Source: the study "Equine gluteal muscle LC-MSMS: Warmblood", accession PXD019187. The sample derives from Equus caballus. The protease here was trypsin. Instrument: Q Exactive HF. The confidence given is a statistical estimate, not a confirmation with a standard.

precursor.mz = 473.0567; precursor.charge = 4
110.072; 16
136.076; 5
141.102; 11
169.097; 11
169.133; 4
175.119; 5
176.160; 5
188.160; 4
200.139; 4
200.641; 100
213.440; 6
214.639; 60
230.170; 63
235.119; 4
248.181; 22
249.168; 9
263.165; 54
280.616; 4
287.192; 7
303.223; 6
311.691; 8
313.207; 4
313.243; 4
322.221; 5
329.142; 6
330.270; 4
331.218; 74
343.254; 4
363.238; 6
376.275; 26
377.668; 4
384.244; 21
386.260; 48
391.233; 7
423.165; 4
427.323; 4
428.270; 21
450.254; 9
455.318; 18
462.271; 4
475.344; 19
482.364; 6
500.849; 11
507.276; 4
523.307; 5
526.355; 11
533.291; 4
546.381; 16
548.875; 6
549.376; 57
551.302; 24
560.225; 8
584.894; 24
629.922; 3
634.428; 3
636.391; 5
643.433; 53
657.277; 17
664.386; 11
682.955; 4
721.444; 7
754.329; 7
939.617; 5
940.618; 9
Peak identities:
376.275 y1
475.344 y2
546.381 y3
643.433 y4
322.221 y4++
500.849 y5++
549.376 y6++
584.894 y7++
634.428 y8++
682.955 y9++
331.218 b1
428.270 b2
721.444 b5
303.223 a1
391.233 internal PPPV
462.271 internal PPPVA
526.355 internal APK[+229.1629]
230.170 tag ion
Rank 1: [+229.1629]-TPPPVAPK[+229.1629]PAVK[+229.1629] (99%)
Mass error: -7.5 ppm
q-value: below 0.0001
Protein match: Synaptopodin-2 (SYNPO2, F6QCJ5)
Location: 755-766